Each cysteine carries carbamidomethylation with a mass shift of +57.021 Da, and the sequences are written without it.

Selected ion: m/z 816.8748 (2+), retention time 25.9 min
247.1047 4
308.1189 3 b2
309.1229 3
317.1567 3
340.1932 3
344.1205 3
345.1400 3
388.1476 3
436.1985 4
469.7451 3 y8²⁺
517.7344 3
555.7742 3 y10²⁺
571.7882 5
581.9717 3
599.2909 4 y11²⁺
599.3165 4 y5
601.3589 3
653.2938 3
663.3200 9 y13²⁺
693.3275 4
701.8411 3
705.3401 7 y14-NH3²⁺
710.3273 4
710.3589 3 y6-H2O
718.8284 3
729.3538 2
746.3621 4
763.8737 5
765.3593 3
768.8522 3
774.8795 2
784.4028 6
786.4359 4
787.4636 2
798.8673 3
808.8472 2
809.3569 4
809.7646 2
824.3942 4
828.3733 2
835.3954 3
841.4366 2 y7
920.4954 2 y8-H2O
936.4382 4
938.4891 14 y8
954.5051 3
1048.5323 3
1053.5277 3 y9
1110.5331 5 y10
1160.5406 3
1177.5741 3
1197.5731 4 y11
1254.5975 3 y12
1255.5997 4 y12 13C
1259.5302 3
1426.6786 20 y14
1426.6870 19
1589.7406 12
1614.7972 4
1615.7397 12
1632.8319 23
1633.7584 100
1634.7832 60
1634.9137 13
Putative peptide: (+43.01)-YTAGSGDPLEHESVK (prob. 0.90)
Mods: carbamylation on the N-terminus
Formula: C69H105N19O27
Calculated mass: 1631.7427 Da
Precursor mass error: -4.7 ppm
Share of listed intensity explained: 20%
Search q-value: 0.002
Protein: Phosphoglucosamine mutase (glmM, Q8X9L2)
Location: 378-392
Residues the ladder does not order: L9-E10, H11-K15

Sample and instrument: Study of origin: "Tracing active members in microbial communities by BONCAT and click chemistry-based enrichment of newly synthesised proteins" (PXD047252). The study covers Saccharomyces cerevisiae and Escherichia coli str. K-12 substr. W3110. Sample conditions: extract: newly synthesised protein eluate (amino acid-blocked streptavidin beads). Digestion was done with trypsin. Run on Bruker Daltonics timsTOF series.